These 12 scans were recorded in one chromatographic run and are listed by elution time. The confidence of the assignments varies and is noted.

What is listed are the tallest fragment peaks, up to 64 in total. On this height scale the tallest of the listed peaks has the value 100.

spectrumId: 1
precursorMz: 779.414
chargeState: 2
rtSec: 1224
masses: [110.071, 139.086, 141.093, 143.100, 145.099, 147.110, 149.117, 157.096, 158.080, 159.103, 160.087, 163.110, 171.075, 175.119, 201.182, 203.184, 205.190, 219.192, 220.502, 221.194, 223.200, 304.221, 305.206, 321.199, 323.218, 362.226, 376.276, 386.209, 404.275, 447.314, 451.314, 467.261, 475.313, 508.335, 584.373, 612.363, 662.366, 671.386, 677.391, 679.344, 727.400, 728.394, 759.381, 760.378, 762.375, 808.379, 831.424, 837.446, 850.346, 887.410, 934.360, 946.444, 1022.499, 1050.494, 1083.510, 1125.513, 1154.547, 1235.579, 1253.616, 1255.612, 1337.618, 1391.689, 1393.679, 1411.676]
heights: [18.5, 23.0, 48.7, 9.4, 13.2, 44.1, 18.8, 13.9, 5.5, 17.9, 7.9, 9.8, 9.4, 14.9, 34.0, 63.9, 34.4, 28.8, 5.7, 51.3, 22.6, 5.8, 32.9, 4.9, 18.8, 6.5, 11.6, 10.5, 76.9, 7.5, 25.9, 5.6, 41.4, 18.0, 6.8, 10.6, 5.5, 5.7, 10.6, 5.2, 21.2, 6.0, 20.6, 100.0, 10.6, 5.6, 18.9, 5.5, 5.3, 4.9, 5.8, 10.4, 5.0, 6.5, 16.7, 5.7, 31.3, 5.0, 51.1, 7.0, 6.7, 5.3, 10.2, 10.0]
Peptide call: [iTRAQ8plex]-VAHDC[Carbamidomethyl]YGK[iTRAQ8plex], near certain, 99%
Molecular formula: C54[13C]14H108N18[15N]2O19S
Matched intensity: 27%
Observed mass: 1556.813 Da
Order not fixed by the main ion series: C5-Y6
What each peak is: 451.314 is y1, 508.335 is y2, 831.424 is y4, 946.444 is y5, 1083.510 is y6, 1154.547 is y7, 404.275 is b1, 475.313 is b2, 612.363 is b3, 727.400 is b4, 1050.494 is b6, 447.314 is a2, 584.373 is a3, 1022.499 is a6, 110.071 is imm(H)

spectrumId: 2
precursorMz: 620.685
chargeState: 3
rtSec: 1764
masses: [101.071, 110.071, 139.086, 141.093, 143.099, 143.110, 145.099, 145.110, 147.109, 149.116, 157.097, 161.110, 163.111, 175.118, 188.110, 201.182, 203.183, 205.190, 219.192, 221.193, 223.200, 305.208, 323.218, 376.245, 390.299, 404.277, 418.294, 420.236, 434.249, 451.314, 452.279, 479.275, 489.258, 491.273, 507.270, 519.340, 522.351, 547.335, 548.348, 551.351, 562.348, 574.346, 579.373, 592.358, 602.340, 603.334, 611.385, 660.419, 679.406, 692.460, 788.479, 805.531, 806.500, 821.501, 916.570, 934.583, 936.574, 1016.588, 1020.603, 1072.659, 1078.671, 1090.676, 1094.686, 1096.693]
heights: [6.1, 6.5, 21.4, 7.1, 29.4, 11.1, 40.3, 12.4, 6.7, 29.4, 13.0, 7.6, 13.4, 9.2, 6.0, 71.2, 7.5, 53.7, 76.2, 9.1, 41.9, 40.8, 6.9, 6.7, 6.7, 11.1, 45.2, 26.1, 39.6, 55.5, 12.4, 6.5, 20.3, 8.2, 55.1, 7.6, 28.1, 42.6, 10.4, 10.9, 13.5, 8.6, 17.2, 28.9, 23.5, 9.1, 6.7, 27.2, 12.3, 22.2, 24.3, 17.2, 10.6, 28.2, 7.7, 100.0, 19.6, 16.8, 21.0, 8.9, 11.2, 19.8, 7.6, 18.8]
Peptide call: [iTRAQ8plex]-FVQSNTQEVAK[iTRAQ8plex] at M+1, long shot, 35%
Observed mass: 1859.033 Da (M+1 peak)
What each peak is: 451.314 is y1, 522.351 is y2, 452.279 is b1, 551.351 is b2, 679.406 is b3, 101.071 is imm(Q), 305.208 is cleaved tag

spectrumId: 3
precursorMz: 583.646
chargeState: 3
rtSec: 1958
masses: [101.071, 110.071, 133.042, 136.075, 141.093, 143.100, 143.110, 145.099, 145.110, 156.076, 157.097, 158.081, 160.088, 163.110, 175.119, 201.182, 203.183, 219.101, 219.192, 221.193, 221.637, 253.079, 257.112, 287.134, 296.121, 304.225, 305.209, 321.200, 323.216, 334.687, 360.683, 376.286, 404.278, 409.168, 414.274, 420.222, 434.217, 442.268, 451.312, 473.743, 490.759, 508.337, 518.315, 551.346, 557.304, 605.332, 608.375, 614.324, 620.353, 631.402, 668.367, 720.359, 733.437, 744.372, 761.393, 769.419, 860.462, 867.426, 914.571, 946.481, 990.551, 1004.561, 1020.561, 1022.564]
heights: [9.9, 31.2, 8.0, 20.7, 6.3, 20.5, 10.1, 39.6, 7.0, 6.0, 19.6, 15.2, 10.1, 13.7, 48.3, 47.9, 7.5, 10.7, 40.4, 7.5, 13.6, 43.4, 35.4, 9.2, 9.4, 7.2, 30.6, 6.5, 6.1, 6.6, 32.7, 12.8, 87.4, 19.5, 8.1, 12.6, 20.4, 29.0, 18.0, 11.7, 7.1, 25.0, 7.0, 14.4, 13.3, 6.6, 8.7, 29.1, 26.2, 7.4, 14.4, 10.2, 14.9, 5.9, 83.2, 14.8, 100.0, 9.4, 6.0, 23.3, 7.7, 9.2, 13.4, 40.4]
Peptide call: [iTRAQ8plex]-HYN[Deamidated]FLTC[Carbamidomethyl]GK[iTRAQ8plex], near certain, 99%
Molecular formula: C65[13C]14H121N19[15N]2O21S
Matched intensity: 24%
Observed mass: 1747.916 Da
Order not fixed by the main ion series: none
What each peak is: 451.312 is y1, 508.337 is y2, 668.367 is y3, 334.687 is y3++, 769.419 is y4, 442.268 is b1, 221.637 is b1++, 605.332 is b2, 720.359 is b3, 360.683 is b3++, 867.426 is b4, 434.217 is b4++, 490.759 is b5++, 414.274 is a1, 110.071 is imm(H), 133.042 is imm(C(cam)), 136.075 is imm(Y), 305.209 is cleaved tag

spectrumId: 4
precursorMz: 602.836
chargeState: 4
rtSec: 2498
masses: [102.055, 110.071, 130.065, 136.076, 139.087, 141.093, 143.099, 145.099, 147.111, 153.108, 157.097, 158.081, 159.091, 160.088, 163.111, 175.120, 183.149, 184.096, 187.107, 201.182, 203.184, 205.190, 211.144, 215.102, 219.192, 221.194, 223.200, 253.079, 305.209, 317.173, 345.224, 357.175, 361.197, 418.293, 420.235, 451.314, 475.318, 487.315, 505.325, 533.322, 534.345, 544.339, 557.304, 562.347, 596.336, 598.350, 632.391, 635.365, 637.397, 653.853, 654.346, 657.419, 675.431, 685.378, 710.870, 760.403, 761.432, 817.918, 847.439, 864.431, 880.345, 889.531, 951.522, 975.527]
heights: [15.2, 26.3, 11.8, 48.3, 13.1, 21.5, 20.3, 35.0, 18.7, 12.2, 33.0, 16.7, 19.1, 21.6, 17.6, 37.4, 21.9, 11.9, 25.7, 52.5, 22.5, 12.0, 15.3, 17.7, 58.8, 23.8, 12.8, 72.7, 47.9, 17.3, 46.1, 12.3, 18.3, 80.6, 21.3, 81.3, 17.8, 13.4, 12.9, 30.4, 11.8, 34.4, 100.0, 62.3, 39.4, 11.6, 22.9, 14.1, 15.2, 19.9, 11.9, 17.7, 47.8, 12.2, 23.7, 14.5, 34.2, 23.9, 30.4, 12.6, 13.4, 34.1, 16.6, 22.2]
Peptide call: [iTRAQ8plex]-IGSLVDVNN[Deamidated]SK[iTRAQ8plex]DPDGLR, very likely, 85%; [iTRAQ8plex]-IGSLVDVN[Deamidated]NSK[iTRAQ8plex]DPDGLR, long shot, 10%
Positional isomers that this scan does not fully resolve.
Molecular formula: C89[13C]14H174N28[15N]2O35
Matched intensity: 35%
Observed mass: 2407.315 Da
Order not fixed by the main ion series: S10-D12, P13-D14, G15-L16
What each peak is (best match): 175.120 is y1, 345.224 is y3, 557.304 is y5, 596.336 is y8++, 653.853 is y9++, 710.870 is y10++, 760.403 is y11++, 817.918 is y12++, 418.293 is b1, 475.318 is b2, 562.347 is b3, 675.431 is b4, 889.531 is b6, 544.339 is b3-H2O, 657.419 is b4-H2O, 635.365 is internal N[Deamidated]SK[iTRAQ8plex]

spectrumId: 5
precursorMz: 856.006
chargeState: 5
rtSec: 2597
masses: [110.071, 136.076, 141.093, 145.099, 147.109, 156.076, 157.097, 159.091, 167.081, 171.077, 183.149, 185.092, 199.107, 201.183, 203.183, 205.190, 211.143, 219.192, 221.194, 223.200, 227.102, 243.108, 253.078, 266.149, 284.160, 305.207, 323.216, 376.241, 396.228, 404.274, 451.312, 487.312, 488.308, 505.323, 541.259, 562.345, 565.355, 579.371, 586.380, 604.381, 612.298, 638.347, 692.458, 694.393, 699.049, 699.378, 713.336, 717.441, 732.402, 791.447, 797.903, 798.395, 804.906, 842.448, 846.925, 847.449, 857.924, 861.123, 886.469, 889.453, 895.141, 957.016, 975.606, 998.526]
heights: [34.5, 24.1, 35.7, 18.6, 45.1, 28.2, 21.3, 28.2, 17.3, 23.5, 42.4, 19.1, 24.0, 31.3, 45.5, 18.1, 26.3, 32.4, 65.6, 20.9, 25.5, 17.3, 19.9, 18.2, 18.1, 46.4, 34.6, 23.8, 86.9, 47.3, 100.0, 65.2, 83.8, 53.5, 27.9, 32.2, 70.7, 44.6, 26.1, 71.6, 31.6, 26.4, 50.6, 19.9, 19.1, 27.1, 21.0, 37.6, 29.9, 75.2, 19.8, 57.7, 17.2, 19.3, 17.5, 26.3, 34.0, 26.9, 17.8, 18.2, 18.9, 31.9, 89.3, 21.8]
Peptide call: unidentified
Observed mass: 4274.994 Da

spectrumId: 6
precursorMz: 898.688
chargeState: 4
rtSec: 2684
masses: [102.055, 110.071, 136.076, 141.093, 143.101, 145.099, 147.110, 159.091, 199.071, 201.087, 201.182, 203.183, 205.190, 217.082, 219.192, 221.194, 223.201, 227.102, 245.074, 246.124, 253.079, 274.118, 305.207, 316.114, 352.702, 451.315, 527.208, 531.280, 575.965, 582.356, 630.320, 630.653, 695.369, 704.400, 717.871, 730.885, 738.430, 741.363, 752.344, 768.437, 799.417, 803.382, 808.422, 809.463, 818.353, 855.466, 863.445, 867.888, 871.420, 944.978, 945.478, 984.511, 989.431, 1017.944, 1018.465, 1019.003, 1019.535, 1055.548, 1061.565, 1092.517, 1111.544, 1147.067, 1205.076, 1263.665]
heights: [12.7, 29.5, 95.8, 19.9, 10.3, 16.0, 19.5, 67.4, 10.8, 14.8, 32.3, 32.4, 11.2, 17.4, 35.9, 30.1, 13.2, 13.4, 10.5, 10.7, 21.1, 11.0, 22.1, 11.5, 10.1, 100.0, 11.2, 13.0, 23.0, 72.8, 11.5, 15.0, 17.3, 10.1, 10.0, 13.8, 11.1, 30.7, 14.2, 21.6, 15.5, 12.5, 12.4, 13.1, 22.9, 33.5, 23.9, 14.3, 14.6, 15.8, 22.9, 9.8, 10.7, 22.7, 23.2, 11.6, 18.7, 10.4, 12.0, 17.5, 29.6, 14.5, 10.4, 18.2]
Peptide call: [iTRAQ8plex]-RQDLEDSLQAHQYFADANEAESWMK[iTRAQ8plex] at M+1, likely, 65%; [iTRAQ8plex]-RQDLEDSLQAHQYFADAN[Deamidated]EAESWMK[iTRAQ8plex], long shot, 35%
A deamidated peptide is hard to tell from a heavier isotope of the unmodified one.
Observed mass: 3590.723 Da (M+1 peak)
What each peak is (best match): 451.315 is y1, 582.356 is y2, 768.437 is y3, 855.466 is y4, 984.511 is y5, 1055.548 is y6, 704.400 is b3, 352.702 is b3++, 1061.565 is b6, 531.280 is b6++, 695.369 is b9++, 730.885 is b10++, 799.417 is b11++, 863.445 is b12++, 575.965 is b12+++, 944.978 is b13++, 630.320 is b13+++, 1111.544 is b16++, 741.363 is b16+++, 1147.067 is b17++, 1092.517 is y16-H2O++, 199.071 is internal ES-H2O, 201.087 is internal EA, 217.082 is internal ES, 246.124 is internal SW-CO, 274.118 is internal SW, 102.055 is imm(E), 110.071 is imm(H), 136.076 is imm(Y), 159.091 is imm(W), 630.653 is b13+++ isotope, 945.478 is b13++ isotope

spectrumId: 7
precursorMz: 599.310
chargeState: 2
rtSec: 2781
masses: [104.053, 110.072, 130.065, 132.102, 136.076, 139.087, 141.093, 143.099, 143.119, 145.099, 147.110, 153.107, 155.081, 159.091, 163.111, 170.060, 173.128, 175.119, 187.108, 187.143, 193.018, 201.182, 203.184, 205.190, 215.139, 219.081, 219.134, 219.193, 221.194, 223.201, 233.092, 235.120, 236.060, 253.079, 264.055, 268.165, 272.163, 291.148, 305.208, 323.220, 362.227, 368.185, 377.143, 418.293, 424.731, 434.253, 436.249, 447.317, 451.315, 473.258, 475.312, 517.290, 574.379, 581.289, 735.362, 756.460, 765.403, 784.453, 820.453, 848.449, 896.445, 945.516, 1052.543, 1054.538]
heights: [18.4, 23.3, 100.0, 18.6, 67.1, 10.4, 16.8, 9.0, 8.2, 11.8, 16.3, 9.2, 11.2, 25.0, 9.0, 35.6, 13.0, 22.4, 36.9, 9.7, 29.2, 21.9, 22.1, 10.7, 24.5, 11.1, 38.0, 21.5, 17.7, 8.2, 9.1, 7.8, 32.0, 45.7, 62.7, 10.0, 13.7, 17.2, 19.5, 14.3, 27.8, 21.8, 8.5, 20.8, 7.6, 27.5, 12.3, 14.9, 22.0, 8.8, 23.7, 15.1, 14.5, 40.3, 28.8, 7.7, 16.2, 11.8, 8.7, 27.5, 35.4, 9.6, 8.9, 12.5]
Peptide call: [iTRAQ8plex]-EM[Oxidation]PGLMSL, very likely, 85%
Molecular formula: C44[13C]7H88N11[15N]O16S2
Matched intensity: 17%
Observed mass: 1196.605 Da
Order not fixed by the main ion series: P3-G4
What each peak is: 132.102 is y1, 219.134 is y2, 434.253 is b1, 581.289 is b2, 735.362 is b4, 848.449 is b5, 517.290 is b2-CH4SO, 784.453 is b5-CH4SO, 820.453 is a5, 104.053 is imm(M)

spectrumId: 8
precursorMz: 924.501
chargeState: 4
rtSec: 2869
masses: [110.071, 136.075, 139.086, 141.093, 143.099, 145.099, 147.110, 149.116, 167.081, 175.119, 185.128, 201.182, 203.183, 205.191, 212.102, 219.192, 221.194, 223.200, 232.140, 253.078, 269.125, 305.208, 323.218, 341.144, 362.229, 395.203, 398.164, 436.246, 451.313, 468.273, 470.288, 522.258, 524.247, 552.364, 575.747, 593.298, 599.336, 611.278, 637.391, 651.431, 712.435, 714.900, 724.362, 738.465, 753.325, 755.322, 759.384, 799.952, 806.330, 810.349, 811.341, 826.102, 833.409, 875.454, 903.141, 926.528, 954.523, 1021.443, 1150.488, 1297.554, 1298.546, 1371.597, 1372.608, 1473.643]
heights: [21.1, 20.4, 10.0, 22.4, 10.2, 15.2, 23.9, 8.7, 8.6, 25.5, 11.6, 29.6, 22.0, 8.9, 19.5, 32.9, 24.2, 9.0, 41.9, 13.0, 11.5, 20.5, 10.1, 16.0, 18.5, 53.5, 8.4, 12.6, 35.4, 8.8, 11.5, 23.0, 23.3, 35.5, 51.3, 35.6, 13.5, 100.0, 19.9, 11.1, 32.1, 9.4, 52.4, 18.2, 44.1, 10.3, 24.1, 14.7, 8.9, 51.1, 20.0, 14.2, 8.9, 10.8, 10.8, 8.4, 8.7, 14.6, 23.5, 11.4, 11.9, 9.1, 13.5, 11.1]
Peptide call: [iTRAQ8plex]-K[iTRAQ8plex]SDFDNLIGIHPTDAENFTTMSVTK[iTRAQ8plex] at M+1, very likely, 85%; [iTRAQ8plex]-K[iTRAQ8plex]SDFDNLIGIHPTDAEN[Deamidated]FTTMSVTK[iTRAQ8plex], long shot, 5%
A deamidated peptide is hard to tell from a heavier isotope of the unmodified one.
Molecular formula: C142[13C]21H261N40[15N]3O51S
Matched intensity: 13%
Observed mass: 3693.975 Da (M+1 peak)
Order not fixed by the main ion series: K1-D3, F4-L7, I8-G9, I10-N17, F18-M21
What each peak is (best match): 451.313 is y1, 552.364 is y2, 651.431 is y3, 738.465 is y4, 470.288 is b3++, 714.900 is b7++, 799.952 is b9++, 826.102 is b17+++, 110.071 is imm(H)

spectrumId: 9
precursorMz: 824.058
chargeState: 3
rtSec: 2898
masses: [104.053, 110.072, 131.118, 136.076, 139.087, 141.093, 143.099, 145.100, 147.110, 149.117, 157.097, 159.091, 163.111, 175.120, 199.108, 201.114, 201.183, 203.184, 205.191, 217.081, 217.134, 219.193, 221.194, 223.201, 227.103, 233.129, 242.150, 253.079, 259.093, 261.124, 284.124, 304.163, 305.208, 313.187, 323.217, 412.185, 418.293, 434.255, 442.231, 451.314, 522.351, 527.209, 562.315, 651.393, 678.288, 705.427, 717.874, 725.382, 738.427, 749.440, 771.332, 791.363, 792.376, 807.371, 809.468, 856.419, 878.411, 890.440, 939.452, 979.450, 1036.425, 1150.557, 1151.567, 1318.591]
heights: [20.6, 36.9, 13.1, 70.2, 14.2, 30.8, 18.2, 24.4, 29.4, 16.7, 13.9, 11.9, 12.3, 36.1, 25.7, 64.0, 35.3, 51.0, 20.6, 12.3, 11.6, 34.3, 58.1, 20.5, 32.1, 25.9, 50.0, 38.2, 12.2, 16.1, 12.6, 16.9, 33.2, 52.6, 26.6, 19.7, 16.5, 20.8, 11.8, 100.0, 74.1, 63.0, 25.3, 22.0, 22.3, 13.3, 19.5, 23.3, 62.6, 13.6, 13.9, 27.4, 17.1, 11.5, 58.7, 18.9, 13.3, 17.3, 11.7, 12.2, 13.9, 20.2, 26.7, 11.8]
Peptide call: [iTRAQ8plex]-EQYMTMNDPYVLMNEER at M+3, likely, 80%; [iTRAQ8plex]-EQYMTMN[Deamidated]DPYVLMNEER at M+2, long shot, 5%
A deamidated peptide is hard to tell from a heavier isotope of the unmodified one.
Observed mass: 2469.152 Da (M+3 peak)
What each peak is (best match): 175.120 is y1, 304.163 is y2, 678.288 is y5, 890.440 is y7, 1150.557 is y9, 434.255 is b1, 562.315 is b2, 725.382 is b3, 856.419 is b4, 939.452 is b5-H2O, 104.053 is imm(M), 136.076 is imm(Y), 1151.567 is y9 isotope

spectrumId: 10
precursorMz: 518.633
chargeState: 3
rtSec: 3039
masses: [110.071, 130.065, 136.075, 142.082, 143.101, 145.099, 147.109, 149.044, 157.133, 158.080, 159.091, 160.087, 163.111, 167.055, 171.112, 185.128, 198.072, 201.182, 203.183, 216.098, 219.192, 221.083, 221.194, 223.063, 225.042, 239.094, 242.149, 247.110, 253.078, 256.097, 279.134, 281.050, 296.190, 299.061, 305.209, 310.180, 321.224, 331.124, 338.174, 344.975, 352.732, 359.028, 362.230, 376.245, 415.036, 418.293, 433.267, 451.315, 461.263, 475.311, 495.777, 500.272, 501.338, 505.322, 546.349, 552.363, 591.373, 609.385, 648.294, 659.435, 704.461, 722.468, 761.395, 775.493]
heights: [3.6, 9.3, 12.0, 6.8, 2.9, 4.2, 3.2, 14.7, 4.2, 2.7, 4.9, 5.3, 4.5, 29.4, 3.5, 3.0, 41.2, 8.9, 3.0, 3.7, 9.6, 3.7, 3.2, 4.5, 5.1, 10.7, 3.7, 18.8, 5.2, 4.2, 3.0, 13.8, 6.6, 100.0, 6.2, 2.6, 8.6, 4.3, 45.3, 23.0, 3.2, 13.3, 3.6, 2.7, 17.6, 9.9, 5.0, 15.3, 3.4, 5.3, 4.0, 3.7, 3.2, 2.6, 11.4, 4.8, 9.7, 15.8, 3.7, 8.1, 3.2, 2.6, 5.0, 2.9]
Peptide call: TNDFLGIALGTK[iTRAQ8plex], very likely, 90%
Molecular formula: C63[13C]7H116N17[15N]O21
Matched intensity: 13%
Observed mass: 1552.877 Da
Order not fixed by the main ion series: T1-N2, F4-G6, I7-A8
What each peak is: 451.315 is y1, 552.363 is y2, 609.385 is y3, 722.468 is y4, 216.098 is b2, 331.124 is b3, 648.294 is b6, 591.373 is y3-H2O, 296.190 is y3-H2O++, 704.461 is y4-H2O, 352.732 is y4-H2O++, 775.493 is y5-H2O, 305.209 is cleaved tag

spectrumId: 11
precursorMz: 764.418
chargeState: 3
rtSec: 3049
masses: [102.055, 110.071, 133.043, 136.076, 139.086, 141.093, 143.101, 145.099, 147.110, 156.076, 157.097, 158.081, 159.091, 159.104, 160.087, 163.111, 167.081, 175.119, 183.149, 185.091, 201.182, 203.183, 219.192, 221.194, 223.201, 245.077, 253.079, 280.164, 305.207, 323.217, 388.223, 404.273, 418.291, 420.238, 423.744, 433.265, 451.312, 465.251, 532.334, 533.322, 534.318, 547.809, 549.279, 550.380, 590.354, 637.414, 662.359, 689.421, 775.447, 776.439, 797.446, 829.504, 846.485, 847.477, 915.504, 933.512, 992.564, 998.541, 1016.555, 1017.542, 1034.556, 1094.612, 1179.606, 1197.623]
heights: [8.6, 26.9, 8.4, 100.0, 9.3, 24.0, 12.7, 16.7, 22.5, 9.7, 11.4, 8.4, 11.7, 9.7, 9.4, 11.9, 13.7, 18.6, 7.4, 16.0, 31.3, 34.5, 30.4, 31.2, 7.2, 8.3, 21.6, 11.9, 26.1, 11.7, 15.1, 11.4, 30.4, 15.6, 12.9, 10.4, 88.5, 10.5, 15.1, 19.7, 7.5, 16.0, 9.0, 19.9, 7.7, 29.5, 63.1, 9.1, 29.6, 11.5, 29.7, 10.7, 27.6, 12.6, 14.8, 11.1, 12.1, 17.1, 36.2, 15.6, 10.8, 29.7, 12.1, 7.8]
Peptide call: [iTRAQ8plex]-LDELASTYPSLC[Carbamidomethyl]SVK[iTRAQ8plex], near certain, 99%
Molecular formula: C87[13C]14H167N23[15N]2O32S
Matched intensity: 51%
Observed mass: 2290.232 Da
Order not fixed by the main ion series: P9-L11
What each peak is: 451.312 is y1, 550.380 is y2, 637.414 is y3, 797.446 is y4, 1094.612 is y7, 547.809 is y7++, 418.291 is b1, 533.322 is b2, 662.359 is b3, 775.447 is b4, 846.485 is b5, 933.512 is b6, 1034.556 is b7, 1197.623 is b8, 915.504 is b6-H2O, 1016.555 is b7-H2O, 1179.606 is b8-H2O, 157.097 is internal PS-CO, 167.081 is internal PS-H2O, 185.091 is internal PS, 245.077 is internal DE, 102.055 is imm(E), 133.043 is imm(C(cam)), 136.076 is imm(Y)

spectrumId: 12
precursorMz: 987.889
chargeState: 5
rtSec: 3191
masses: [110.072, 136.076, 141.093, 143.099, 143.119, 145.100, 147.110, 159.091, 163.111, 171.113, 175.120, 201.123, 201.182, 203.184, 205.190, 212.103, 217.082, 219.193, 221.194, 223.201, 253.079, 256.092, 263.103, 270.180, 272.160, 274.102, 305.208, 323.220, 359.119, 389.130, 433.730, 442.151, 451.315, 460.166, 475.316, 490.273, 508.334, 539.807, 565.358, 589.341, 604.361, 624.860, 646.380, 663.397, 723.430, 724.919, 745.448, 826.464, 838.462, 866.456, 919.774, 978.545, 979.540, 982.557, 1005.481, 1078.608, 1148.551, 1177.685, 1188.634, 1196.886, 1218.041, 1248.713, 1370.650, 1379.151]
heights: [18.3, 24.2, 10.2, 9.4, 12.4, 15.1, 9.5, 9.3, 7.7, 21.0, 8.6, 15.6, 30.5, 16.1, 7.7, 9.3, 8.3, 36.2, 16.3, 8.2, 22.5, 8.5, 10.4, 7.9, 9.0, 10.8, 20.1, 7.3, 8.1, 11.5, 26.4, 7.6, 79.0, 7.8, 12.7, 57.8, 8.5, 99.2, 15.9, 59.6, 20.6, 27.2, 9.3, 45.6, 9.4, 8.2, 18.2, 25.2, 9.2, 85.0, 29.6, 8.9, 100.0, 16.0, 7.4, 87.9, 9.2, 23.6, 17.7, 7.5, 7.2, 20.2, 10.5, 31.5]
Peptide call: [iTRAQ8plex]-GLEFDLVVAVTDGDADSAVPNLHENTEYNHYGS[Dehydrated]HGVYPDK[iTRAQ8plex], long shot, 25%; [iTRAQ8plex]-GLEFDLVVAVTDGDADSAVPNLHENT[Dehydrated]EYNHYGSHGVYPDK[iTRAQ8plex], long shot, 5%
Positional isomers that this scan does not fully resolve.
Observed mass: 4934.409 Da
What each peak is (best match): 451.315 is y1, 663.397 is y3, 826.464 is y4, 982.557 is y6, 1188.634 is y8, 1379.151 is y21++, 919.774 is y21+++, 1005.481 is y24+++, 1196.886 is y30+++, 475.316 is b2, 604.361 is b3, 866.456 is b5, 979.540 is b6, 1078.608 is b7, 1177.685 is b8, 1248.713 is b9, 1370.650 is b36+++, 646.380 is y3-NH3, 838.462 is a5, 143.119 is internal VA-CO, 171.113 is internal VA, 201.123 is internal VT, 212.103 is internal PN, 217.082 is internal TD, 256.092 is internal TDG-H2O, 263.103 is internal FD, 270.180 is internal VVA, 272.160 is internal AVT, 274.102 is internal TDG, 359.119 is internal DGDA, 389.130 is internal TDGD, 110.072 is imm(H), 136.076 is imm(Y)

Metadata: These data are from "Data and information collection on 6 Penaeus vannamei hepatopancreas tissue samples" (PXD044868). Sample source (organism): Penaeus vannamei. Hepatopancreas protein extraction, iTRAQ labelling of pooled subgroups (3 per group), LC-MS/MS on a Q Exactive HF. Recorded for this sample: material: hepatopancreas; treatment: white spot syndrome virus infection; time: 12 h post infection. The proteins underwent trypsin digestion. MS used: Q Exactive HF.